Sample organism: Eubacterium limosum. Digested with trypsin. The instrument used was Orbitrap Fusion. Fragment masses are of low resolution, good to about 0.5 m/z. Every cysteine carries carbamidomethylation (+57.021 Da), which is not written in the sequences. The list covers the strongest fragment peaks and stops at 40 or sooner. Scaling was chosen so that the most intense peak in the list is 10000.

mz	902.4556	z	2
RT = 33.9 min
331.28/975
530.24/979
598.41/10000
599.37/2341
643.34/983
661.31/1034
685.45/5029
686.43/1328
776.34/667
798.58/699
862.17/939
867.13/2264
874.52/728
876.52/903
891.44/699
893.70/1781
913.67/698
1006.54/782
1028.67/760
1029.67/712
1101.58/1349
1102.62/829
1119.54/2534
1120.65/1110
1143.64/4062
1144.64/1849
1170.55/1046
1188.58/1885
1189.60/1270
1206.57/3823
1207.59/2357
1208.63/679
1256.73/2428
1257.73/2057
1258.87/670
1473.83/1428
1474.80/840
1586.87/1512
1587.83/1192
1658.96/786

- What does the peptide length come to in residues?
  Its length is 17 residues.

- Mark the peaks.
  y3 +IAK 331.28; y6 +PGL 598.41; y7 +S 685.45; y8 +L 798.58; y9 +D 913.67; y10 +D 1028.67; y11 +D 1143.64; y12 +I 1256.73; y14 +SM 1474.80; b6 661.31; b7 +D 776.34; b8 +D 891.44; b9 +D 1006.54; b10 +L 1119.54; b11 +S 1206.57; b14 +PGL 1473.83; b15 +I 1586.87; b5-H2O 530.24; b6-H2O 643.34; b10-H2O 1101.58; b11-H2O 1188.58; parent-H2O++ 893.70; y6 M+1 599.37; y7 M+1 686.43; b10-H2O M+1 1102.62; b10 M+1 1120.65; y11 M+1 1144.64; b11-H2O M+1 1189.60; b11 M+1 1207.59; y12 M+1 1257.73; b15 M+1 1587.83

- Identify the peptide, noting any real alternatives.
  TLDSMIDDDLSPGLIAK
Chance of being right: 99%

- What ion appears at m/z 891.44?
  The ion b8 accounts for m/z 891.44: the first 8 residues (TLDSMIDD), charge 1+.